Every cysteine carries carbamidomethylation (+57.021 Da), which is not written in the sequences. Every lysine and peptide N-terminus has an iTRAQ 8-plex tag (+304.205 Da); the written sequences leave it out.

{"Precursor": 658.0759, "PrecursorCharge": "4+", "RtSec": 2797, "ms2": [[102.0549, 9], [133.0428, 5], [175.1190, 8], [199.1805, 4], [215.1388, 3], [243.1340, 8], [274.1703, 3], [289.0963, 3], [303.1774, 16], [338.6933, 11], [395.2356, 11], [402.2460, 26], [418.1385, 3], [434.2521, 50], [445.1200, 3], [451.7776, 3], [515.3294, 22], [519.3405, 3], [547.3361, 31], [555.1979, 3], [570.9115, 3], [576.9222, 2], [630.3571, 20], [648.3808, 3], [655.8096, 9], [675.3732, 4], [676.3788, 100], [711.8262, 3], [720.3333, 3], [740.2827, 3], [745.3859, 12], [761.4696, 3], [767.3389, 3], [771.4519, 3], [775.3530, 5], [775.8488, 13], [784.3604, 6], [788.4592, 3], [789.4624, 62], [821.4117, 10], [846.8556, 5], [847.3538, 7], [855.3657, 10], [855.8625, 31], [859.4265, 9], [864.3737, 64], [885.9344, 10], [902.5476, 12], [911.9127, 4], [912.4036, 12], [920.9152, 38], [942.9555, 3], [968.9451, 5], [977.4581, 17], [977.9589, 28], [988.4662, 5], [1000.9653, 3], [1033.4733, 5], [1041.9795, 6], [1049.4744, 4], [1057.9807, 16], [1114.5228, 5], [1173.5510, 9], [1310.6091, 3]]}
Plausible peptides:
- EIELLCQEHGQENDDLVQR [99%]
Chemical formula: C102[13C]7H177N32[15N]O40S
Theoretical neutral mass: 2628.2756 Da
Precursor mass error: -0.4 ppm
Matched intensity: 91%
Fragment assignments:
175.1190	y1
303.1774	y2
402.2460	y3
515.3294	y4
630.3571	y5
745.3859	y6
859.4265	y7
988.4662	y8
1173.5510	y10
1310.6091	y11
655.8096	y11 2+
720.3333	y12 2+
784.3604	y13 2+
864.3737	y14 2+
920.9152	y15 2+
977.4581	y16 2+
1041.9795	y17 2+
434.2521	b1
547.3361	b2
676.3788	b3
789.4624	b4
902.5476	b5
821.4117	b11 2+
885.9344	b12 2+
942.9555	b13 2+
1057.9807	b15 2+
1114.5228	b16 2+
775.3530	y13-H2O 2+
775.8488	y13-NH3 2+
855.3657	y14-H2O 2+
855.8625	y14-NH3 2+
911.9127	y15-H2O 2+
912.4036	y15-NH3 2+
968.9451	y16-NH3 2+
1033.4733	y17-NH3 2+
771.4519	b4-H2O
1049.4744	b15-NH3 2+
519.3405	a2
648.3808	a3
761.4696	a4
215.1388	int. IE-CO
243.1340	int. IE
289.0963	int. CQ
418.1385	int. CQE
555.1979	int. CQEH
102.0549	imm(E)
133.0428	imm(C(cam))
977.9589	y16 2+ M+1

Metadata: Species of origin: Rattus rattus. Sample conditions: material: INS-1E insulinoma cells; strain: INS-1E. Protease: trypsin. Instrument: LTQ Orbitrap Velos, HCD.